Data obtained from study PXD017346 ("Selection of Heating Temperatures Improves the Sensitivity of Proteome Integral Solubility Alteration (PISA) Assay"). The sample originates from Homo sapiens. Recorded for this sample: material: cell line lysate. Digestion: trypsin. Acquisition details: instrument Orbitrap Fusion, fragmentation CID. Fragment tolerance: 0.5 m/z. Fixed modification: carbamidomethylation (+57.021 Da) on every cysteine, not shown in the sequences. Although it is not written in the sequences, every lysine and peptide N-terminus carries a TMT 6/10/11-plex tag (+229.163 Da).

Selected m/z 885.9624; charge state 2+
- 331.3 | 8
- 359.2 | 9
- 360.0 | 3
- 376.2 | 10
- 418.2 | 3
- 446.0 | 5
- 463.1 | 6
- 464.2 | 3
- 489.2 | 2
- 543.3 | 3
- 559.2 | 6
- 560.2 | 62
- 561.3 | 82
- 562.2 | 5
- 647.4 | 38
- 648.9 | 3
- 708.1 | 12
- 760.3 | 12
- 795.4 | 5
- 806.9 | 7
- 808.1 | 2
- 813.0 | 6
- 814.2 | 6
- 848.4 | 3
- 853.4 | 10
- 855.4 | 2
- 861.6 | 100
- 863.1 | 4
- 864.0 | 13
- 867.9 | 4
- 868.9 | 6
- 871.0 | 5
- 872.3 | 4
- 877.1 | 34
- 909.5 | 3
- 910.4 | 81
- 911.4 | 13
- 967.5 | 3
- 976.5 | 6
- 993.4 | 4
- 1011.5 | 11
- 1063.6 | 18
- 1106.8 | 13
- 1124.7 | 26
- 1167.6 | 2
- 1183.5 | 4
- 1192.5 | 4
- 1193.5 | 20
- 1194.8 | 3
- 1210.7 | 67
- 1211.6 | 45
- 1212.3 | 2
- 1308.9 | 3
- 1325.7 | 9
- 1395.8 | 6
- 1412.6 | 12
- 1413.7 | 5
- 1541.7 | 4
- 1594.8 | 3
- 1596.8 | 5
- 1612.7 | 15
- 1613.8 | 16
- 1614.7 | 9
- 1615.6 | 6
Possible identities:
#1 ESDFSDTLSPSK (confidence 0.99)
PTMs: only the fixed ones | Elemental formula: C71[13C]8H125N15[15N]2O28 | Calculated mass: 1769.9089 Da | Matched intensity: 73% | Bonds covered: 10 of 11 | Source protein: Sarcolemmal membrane-associated protein (SLMAP, Q14BN4) | Taxon: Homo sapiens | Measured neutral mass: 1769.910 Da
Peak labels:
331.3	a1
359.2	b1
360.0	b1 isotope
376.2	y1
418.2	a2
560.2	y3
561.3	b3
562.2	b3 isotope
647.4	y4
708.1	b4
760.3	y5
795.4	b5
861.6	y6
877.1	precursor-H2O++
910.4	b6
911.4	b6 isotope
976.5	y7
993.4	b7-H2O
1011.5	b7
1063.6	y8
1124.7	b8
1183.5	a9
1192.5	y9-H2O
1193.5	b9-H2O
1210.7	y9
1325.7	y10
1412.6	y11
1413.7	y11 isotope